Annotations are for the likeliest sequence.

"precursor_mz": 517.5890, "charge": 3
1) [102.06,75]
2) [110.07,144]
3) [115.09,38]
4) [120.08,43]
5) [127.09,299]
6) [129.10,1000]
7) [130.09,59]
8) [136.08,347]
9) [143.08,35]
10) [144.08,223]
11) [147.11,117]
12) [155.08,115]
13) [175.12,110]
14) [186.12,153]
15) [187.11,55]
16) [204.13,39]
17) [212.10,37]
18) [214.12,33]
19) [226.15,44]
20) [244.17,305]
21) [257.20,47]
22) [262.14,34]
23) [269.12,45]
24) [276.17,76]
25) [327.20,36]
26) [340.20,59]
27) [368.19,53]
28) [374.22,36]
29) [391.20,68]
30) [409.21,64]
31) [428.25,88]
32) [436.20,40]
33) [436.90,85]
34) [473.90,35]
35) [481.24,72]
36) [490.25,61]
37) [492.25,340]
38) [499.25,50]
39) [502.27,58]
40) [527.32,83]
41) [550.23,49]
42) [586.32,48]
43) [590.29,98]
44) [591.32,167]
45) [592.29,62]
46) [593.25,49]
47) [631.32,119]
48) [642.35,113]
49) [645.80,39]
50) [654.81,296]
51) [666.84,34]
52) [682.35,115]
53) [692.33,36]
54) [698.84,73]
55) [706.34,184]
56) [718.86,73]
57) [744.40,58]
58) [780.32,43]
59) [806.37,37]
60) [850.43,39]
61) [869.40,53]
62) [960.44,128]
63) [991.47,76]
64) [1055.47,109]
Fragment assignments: 129.10 y1-H2O+, 136.08 immonium Y, 492.25 y4+, 244.17 y2+, 127.09 a2+, 706.34 y6+, 591.32 y5+, 960.44 b9+, 147.11 y1+, 682.35 b7+, 155.08 b2+, 642.35 y6-CH4SO+, 1055.47 y9+, 428.25 y4-CH4SO+, 527.32 y5-CH4SO+, 991.47 y9-CH4SO+, 102.06 immonium E, 698.84 y12++, 391.20 y3+, 592.29 y10++, 130.09 y1-NH3+, 340.20 a4+, 869.40 y7+, 368.19 b4+, 269.12 b3+, 226.15 y2-H2O+, 327.20 y3-CH4SO+, 666.84 y12-CH4SO++
Ranking:
1) GPNVKGEYDVTM[+15.9949]PK [99%]
Modified residues: oxidation on M12
Chemical formula: C67H107N17O23S
Share of listed intensity explained: 62%
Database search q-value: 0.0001
Source protein: Neuroblast differentiation-associated protein AHNAK (AHNAK, Q09666)
Protein positions: 829-842
Species: Homo sapiens
Observed mass: 1549.745 Da
Residues the ladder does not order: G1-P2, G6-E7
Likely interfering peptide: AAVHLEGKIEQAQR, 3+, precursor 517.29. Ions: 143.08 b2+, 175.12 y1+, 374.22 y3+, 502.27 y4+, 631.32 y5+, 744.40 y6+

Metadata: The sample is from Homo sapiens. The peptides result from digestion with trypsin. Instrument and fragmentation method: Q Exactive, HCD.